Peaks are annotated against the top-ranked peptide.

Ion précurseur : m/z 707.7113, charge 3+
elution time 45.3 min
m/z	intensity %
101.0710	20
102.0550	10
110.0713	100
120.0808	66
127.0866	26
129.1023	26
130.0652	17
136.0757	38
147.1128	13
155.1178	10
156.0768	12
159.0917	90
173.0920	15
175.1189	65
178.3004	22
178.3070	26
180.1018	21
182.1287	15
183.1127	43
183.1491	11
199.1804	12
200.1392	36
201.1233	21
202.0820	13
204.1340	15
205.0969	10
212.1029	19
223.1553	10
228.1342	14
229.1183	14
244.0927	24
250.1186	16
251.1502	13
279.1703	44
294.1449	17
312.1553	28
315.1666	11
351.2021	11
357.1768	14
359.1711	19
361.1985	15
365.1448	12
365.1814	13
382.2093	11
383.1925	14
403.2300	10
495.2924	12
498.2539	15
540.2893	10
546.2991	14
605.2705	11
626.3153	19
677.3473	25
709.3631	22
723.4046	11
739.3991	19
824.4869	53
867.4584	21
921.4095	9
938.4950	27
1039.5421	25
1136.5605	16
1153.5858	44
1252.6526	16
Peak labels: y1 = 175.1189; y2 = 361.1985; y3 = 498.2539; y4 = 626.3153; y5 = 739.3991; y6 = 867.4584; y7 = 938.4950; y8 = 1039.5421; y9 = 1153.5858; y10 = 1252.6526; b2 = 228.1342; y9-17 = 1136.5605; b3-17 = 312.1553; b4-18 = 382.2093; b4-17 = 383.1925; b5-18 = 495.2924; b7-18 = 723.4046; a1 = 101.0710; a2 = 200.1392; internal TA = 173.0920; internal VT-18 = 183.1127; internal VT = 201.1233; internal LD = 229.1183; internal DQ = 244.0927; internal VNT = 315.1666; internal LDQ = 357.1768; imm H = 110.0713; imm W = 159.0917
Assignment: QVTALLDQVNTAQIQHWR (confident)
Elemental formula: C93H149N29O28 | Theoretical neutral mass: 2120.1127 Da | Precursor error: -0.3 ppm | Intensity explained: 52% | Backbone bonds with an ion: 11 of 17 | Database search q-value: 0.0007 | Protein: Alanine--tRNA ligase (O3P69_010690, A0AAW0TF76) | Position in protein: 814-831 | Organism: Scylla paramamosain | Order not shown by the fragments: Q1-V2, T3-Q8

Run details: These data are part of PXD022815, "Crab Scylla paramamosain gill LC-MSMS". Species sampled: Scylla paramamosain. Digested with trypsin. Which instrument and fragmentation? Orbitrap Fusion Lumos and HCD.